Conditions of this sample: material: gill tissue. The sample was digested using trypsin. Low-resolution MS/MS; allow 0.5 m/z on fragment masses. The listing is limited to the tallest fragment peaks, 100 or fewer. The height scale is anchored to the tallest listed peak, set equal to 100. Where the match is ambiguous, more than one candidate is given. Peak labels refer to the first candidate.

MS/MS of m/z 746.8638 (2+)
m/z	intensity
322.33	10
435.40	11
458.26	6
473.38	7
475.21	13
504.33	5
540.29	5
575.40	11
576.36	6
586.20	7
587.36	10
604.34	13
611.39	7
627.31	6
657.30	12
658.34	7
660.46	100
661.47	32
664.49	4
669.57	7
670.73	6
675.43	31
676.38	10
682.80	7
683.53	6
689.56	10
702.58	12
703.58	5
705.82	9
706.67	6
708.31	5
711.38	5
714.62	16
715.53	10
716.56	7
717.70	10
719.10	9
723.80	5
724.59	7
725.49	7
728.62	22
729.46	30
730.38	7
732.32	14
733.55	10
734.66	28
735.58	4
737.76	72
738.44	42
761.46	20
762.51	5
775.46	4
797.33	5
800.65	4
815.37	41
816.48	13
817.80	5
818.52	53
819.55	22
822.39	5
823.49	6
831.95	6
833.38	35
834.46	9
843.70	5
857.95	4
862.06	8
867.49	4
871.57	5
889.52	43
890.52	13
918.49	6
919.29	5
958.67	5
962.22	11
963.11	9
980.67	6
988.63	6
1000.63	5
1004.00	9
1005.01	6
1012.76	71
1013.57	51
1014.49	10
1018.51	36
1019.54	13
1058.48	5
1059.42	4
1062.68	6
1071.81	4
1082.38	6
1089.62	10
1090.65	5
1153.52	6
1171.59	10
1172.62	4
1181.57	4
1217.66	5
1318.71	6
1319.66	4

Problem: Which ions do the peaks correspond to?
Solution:
| m/z | ion |
|---|---|
| 322.33 | y2 |
| 435.40 | y3 |
| 660.46 | y6 |
| 761.46 | y7 |
| 818.52 | y8 |
| 889.52 | y9 |
| 1018.51 | y10 |
| 1089.62 | y11 |
| 1217.66 | y12 |
| 711.38 | y14^2+ |
| 475.21 | b5 |
| 604.34 | b6 |
| 675.43 | b7 |
| 732.32 | b8 |
| 833.38 | b9 |
| 1058.48 | b12 |
| 1171.59 | b13 |
| 1318.71 | b14 |
| 871.57 | y9-H2O |
| 1000.63 | y10-H2O |
| 458.26 | b5-NH3 |
| 586.20 | b6-H2O |
| 587.36 | b6-NH3 |
| 657.30 | b7-H2O |
| 815.37 | b9-H2O |
| 1153.52 | b13-H2O |
| 737.76 | precursor-H2O^2+ |
| 661.47 | y6 M+1 |
| 676.38 | b7 M+1 |
| 762.51 | y7 M+1 |
| 816.48 | b9-H2O M+1 |
| 819.55 | y8 M+1 |
| 834.46 | b9 M+1 |
| 890.52 | y9 M+1 |
| 1019.54 | y10 M+1 |
| 1059.42 | b12 M+1 |
| 1090.65 | y11 M+1 |
| 1172.62 | b13 M+1 |
| 1319.66 | b14 M+1 |

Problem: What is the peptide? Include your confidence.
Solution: {"AGM(+15.99)QAEAGTPGAIFR": 0.99}

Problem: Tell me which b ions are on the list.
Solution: b5, b6, b7, b8, b9, b12, b13 and b14.

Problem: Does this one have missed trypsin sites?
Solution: None.

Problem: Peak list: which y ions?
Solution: y2, y3, y6, y7, y8, y9, y10, y11, y12 and y14.

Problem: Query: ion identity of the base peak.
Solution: The signal at m/z 660.46 corresponds to y6, namely the last 6 residues (PGAIFR), charge 1+.